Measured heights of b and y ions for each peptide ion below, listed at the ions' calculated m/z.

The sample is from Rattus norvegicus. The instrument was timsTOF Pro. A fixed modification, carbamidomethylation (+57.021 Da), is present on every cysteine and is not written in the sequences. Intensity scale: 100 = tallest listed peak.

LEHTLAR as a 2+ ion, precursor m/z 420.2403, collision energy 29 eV
246.156 55 y2
359.240 66 y3
380.193 24 b3
460.288 100 y4
481.241 24 b4
597.347 69 y5
665.362 49 b6
726.389 73 y6

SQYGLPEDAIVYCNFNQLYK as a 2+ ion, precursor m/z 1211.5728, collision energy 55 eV
379.161 84 b3
436.183 60 b4
549.267 100 b5
646.320 13 b6
665.362 30 y5
961.426 59 b9
1074.510 28 b10
1173.579 9 b11
1249.567 25 y9
1336.642 33 b12
1348.635 8 y10

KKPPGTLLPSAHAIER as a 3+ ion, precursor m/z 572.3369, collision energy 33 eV
257.197 56 b2
392.209 18 y7^2
417.246 46 y3
440.735 100 y8^2
488.283 54 y4
497.277 50 y9^2
604.343 44 y11^2
625.342 7 y5
632.854 62 y12^2
681.380 40 y13^2
696.379 46 y6
722.456 86 b7
729.907 94 y14^2
793.954 43 y15^2
835.540 40 b8
880.464 66 y8
993.548 31 y9

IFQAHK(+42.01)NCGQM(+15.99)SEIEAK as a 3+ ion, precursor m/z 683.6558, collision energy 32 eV
261.160 27 b2
347.193 55 y3
389.218 22 b3
460.277 25 y4
504.737 45 y9^2
521.250 63 b8^2
584.752 63 y10^2
589.319 37 y5
597.314 51 b5
613.790 40 b10^2
676.351 36 y6
687.308 49 b11^2
767.420 5 b6
795.345 31 b13^2
795.356 63 y13^2
823.387 36 y7
830.875 36 y14^2
881.463 17 b7
894.904 43 y15^2
916.409 32 b15^2
951.445 27 y8
968.438 100 y16^2
1008.467 23 y9
1041.493 32 b8
1098.515 11 b9
1168.497 11 y10

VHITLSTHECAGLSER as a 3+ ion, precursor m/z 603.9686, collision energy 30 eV
237.135 68 b2
350.219 30 b3
529.738 76 y9^2
623.778 73 y11^2
680.320 75 y12^2
730.844 100 y13^2
787.386 55 y14^2
792.367 35 y7
1058.468 49 y9

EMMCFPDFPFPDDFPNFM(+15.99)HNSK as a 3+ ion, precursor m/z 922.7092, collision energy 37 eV
261.090 35 b2
392.131 67 b3
552.161 40 b4
699.230 64 b5
796.283 20 b6
854.875 34 y14^2
911.310 10 b7
928.409 21 y15^2
985.923 30 y16^2
1034.449 100 y17^2
1058.378 4 b8
1107.983 35 y18^2
1187.998 49 y19^2
1253.519 65 y20^2

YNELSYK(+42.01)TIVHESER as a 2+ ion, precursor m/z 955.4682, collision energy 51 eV
278.114 36 b2
391.194 28 y3
407.156 61 b3
520.236 58 y4
520.240 64 b4
607.272 49 b5
657.295 43 y5
756.363 100 y6
770.336 27 b6
869.448 26 y7
970.495 5 y8
1041.489 18 b8
1140.601 36 y9
1154.573 6 b9
1303.664 27 y10
1390.696 27 y11
1390.700 12 b11
1503.780 17 y12

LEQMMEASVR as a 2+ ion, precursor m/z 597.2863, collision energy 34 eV
243.134 24 b2
361.219 39 y3
371.193 32 b3
432.257 72 y4
502.233 48 b4
561.299 100 y5
633.273 18 b5
692.340 43 y6
823.380 7 y7
833.353 26 b7
951.439 41 y8
1080.481 30 y9

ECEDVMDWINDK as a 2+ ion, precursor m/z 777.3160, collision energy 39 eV
290.081 33 b2
376.183 75 y3
419.123 11 b3
489.267 100 y4
534.150 29 b4
633.218 32 b5
675.346 59 y5
764.259 24 b6
790.373 70 y6
879.286 17 b7
921.413 49 y7
1020.482 13 y8
1065.365 10 b8
1135.509 65 y9
1264.551 27 y10

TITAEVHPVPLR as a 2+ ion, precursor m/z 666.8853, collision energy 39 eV
215.139 16 b2
288.203 13 y2
316.187 12 b3
385.256 21 y3
387.224 14 b4
484.324 13 y4
516.266 23 b5
581.377 100 y5
615.335 23 b6
718.436 78 y6
752.394 25 b7
817.504 42 y7
849.446 13 b8
946.547 27 y8
948.515 8 b9
1017.584 11 y9
1118.632 17 y10
1158.652 4 b11